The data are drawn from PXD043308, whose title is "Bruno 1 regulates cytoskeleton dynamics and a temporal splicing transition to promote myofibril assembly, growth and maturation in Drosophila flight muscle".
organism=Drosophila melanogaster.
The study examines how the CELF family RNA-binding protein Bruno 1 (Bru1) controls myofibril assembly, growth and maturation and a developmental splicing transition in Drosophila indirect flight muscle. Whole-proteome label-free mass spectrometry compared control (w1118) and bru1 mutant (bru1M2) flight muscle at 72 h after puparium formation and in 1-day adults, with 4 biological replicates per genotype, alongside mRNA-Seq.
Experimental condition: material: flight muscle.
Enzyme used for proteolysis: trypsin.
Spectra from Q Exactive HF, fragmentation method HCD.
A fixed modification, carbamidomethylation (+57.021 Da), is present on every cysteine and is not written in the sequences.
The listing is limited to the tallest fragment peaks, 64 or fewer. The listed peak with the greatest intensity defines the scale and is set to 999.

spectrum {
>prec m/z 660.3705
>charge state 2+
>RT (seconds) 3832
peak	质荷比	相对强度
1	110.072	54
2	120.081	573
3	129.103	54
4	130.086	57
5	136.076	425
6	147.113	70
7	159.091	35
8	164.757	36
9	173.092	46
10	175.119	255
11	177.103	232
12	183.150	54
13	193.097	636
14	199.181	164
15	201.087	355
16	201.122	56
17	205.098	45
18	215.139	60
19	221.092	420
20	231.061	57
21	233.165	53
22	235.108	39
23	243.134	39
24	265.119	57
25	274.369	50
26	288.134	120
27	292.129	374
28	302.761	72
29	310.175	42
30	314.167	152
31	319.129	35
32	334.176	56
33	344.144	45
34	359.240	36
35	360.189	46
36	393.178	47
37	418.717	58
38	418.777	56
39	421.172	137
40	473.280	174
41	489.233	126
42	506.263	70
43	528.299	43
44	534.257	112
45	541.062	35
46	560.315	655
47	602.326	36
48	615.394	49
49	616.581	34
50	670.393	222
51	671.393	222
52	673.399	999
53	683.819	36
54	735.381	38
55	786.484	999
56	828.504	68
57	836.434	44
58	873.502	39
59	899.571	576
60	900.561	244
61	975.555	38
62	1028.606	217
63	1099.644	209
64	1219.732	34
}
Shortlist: {"GYAELLISNAIR": "99%"}
Modified residues: none
Elemental formula: C59H98N16O18
Mass error: +1.5 ppm
Share of listed intensity explained: 66%
Cleavages seen: 9 of 11
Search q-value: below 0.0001
Protein: Large ribosomal subunit protein bL17m (mRpL17, Q9W0S6)
Position in protein: 62-73
Species: Drosophila melanogaster
Matched peaks: y6 (673.40) | y7 (786.48) | y5 (560.32) | a2 (193.10) | y8 (899.57) | Y immonium (136.08) | b2 (221.09) | b3 (292.13) | AE internal (201.09) | y1 (175.12) | y9 (1028.61) | y10 (1099.64) | y4 (473.28) | b4 (421.17) | b5 (534.26) | a5 (506.26) | EL-CO internal (215.14) | IS internal (201.12) | a4 (393.18) | AE-CO internal (173.09) | YA internal (235.11) | EL internal (243.13) | y3 (359.24)